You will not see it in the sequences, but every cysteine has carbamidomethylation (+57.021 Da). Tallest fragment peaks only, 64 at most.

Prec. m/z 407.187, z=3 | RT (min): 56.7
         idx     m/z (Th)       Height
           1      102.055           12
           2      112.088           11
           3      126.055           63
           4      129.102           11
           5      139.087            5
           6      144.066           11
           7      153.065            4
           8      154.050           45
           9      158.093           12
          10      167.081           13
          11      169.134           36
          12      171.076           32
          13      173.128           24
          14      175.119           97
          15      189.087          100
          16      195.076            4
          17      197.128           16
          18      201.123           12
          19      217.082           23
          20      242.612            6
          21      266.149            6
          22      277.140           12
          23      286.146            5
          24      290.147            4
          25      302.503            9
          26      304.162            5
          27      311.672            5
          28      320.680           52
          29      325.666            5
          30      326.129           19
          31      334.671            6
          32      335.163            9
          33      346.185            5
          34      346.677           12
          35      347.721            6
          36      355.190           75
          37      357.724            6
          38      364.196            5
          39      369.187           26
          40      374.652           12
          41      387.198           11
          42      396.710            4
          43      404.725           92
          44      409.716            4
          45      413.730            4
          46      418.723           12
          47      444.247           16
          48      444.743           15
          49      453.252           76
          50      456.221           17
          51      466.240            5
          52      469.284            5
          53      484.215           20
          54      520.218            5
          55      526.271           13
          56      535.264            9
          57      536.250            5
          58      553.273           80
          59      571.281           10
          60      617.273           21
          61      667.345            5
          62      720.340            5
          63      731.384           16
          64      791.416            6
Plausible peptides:
  SEPVS[+79.9663]PPRDR, probability 99%
PTMs: phosphorylation on S5
Matched intensity: 52%
Bonds covered: 4 of 9
Protein match: Myocyte-specific enhancer factor 2C (MEF2C, Q06413)
Taxon: Homo sapiens
Precursor neutral mass: 1218.539 Da
Order not fixed by the main ion series: S1-E2, P3-S5, P6-R8
Ions assigned: 175.119 is y1; 290.147 is y2; 320.680 is y5++; 335.163 is y8+++; 217.082 is b2; 158.093 is y1-NH3; 526.271 is y4-NH3; 311.672 is y5-H2O++; 355.190 is y6-H3PO4++; 404.725 is y7-H3PO4++; 453.252 is y8-H3PO4++; 189.087 is a2; 169.134 is internal PV-CO; 197.128 is internal PV; 369.187 is internal PRD; 466.240 is internal PPRD; 102.055 is imm. E; 112.088 is imm. R-NH3

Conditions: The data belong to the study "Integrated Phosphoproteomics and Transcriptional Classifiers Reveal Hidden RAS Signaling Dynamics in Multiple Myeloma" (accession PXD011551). The sample was sourced from Homo sapiens. The protease used was trypsin. Recorded with HCD fragmentation (instrument: Q Exactive Plus).